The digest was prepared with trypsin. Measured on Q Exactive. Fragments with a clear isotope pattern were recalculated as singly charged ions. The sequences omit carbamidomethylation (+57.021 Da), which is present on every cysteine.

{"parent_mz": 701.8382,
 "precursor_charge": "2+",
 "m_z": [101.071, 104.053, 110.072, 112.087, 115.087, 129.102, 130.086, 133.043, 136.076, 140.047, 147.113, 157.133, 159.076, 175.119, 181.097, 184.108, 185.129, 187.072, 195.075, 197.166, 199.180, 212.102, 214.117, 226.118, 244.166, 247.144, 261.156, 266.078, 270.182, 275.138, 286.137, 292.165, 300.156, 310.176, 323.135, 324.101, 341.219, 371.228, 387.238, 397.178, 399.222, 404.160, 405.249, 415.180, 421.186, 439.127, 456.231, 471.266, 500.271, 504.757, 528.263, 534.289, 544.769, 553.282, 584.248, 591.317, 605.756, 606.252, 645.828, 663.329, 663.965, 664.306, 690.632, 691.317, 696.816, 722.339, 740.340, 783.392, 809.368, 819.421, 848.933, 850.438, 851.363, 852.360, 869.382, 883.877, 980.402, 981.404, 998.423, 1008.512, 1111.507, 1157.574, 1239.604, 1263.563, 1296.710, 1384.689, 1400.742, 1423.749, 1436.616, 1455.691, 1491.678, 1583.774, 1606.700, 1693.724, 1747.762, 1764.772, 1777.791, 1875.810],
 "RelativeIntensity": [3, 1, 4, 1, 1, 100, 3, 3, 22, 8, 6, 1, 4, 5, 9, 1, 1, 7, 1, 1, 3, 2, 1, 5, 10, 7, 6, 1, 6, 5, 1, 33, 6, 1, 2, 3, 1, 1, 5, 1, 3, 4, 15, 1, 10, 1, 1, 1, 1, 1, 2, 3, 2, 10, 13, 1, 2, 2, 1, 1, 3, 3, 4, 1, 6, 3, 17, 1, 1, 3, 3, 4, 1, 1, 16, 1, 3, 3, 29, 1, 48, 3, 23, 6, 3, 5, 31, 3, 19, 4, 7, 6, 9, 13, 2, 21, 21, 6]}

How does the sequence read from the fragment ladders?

Precursor m/z = 701.8382, charge = 2+, neutral mass = 1401.662 Da.

y series, read from the C-terminus, starting from water plus a proton (19.018):
y1 147.113: +128.095 = K
y2 261.156: +114.043 = N
y3 421.186: +160.030 = C(+57.02)
y4 584.248: +163.062 = Y
y(n) 740.340: +156.092 = a gap (could be R, or G + V, in either order)
y(n) 869.382: +129.042 = E
y(n) 998.423: +129.041 = E
y(n) 1111.507: +113.084 = L/I
y(n) 1239.604: +128.097 = K
Subtract the last y ion from the whole peptide (MH+): 163.07 = Y

b series read N-terminus first; origin at a proton (1.007):
b2 292.165: +291.158 = a gap (could be K + Y, in either order)
b3 405.249: +113.084 = L/I
b4 534.289: +129.040 = E
b5 663.329: +129.040 = E
b(n) 819.421: +156.092 = a gap (could be R, or G + V, in either order)

These singly charged ions give only part of the sequence: YKLEE[156.092]YCNK. L stands for leucine or isoleucine, which have the same mass.

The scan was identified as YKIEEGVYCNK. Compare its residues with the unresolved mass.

Gap 156.092 -> GV (156.090)
Peptide mass: 1401.660 Da (calculated).

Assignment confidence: 99%
Annotated peaks:
y1+	147.113
y2+	261.156
y3+	421.186
y4+	584.248
y6+	740.340
y7+	869.382
y8+	998.423
y9+	1111.507
y10+	1239.604
b2+	292.165
b3+	405.249
b4+	534.289
b5+	663.329
b7+	819.421
y1-H2O+	129.102
y1-NH3+	130.086
y3-NH3+	404.160
y7-H2O+	851.363
y7-NH3+	852.360
y8-NH3+	981.404
b2-NH3+	275.138
b3-H2O+	387.238
int EGV	286.137
int KIE	371.228
int EEGV	415.180
int KIEE	500.271
immonium C(cam)	133.043
immonium Y	136.076